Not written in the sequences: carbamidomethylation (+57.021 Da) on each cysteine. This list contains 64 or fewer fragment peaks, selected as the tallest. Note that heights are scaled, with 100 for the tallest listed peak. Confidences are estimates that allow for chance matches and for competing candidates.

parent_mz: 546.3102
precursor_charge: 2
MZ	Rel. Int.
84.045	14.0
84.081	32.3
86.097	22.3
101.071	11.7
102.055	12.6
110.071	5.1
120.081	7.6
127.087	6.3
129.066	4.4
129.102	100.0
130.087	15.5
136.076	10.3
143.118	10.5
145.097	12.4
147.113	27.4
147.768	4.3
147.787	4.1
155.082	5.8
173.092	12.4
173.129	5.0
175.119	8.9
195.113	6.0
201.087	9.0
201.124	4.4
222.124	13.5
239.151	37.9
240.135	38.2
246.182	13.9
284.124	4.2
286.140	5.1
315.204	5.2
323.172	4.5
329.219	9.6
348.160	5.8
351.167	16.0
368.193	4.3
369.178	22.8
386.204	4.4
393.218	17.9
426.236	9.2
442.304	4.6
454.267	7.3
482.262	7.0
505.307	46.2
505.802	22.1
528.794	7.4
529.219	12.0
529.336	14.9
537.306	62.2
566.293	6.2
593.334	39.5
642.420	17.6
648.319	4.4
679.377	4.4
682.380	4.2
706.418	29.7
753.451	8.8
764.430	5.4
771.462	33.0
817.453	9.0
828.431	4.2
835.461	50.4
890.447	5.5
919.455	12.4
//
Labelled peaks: y1 (147.113), y2 (246.182), y3 (393.218), y5 (593.334), y6 (706.418), y7 (835.461), b3 (386.204), y1-H2O (129.102), y1-NH3 (130.087), y3-CH4SO (329.219), y4-CH4SO (442.304), y5-CH4SO (529.336), y6-CH4SO (642.420), y7-CH4SO (771.462), y7-H2O (817.453), b2-H2O (239.151), b2-NH3 (240.135), b3-H2O (368.193), b3-NH3 (369.178), b6-NH3 (682.380), b7-H2O (828.431), a1 (101.071), precursor-H2O++ (537.306), internal-LS-CO (173.129), internal-LS (201.124), internal-SIM(+15.99) (348.160), imm(E-H2O) (84.045), imm(K-NH3) (84.081), imm(L/I) (86.097), imm(E) (102.055)
Call: QKELSIM(+15.99)VK
Confidence: 0.99
Could also be: none found
PTMs: oxidation on M7
Molecular formula: C47H86N12O15S
Mass error: +0.2 ppm
Precursor neutral mass: 1090.606 Da
Residues the ladder does not order: Q1-K2, S5-I6

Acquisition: The sample was prepared from Borreliella burgdorferi.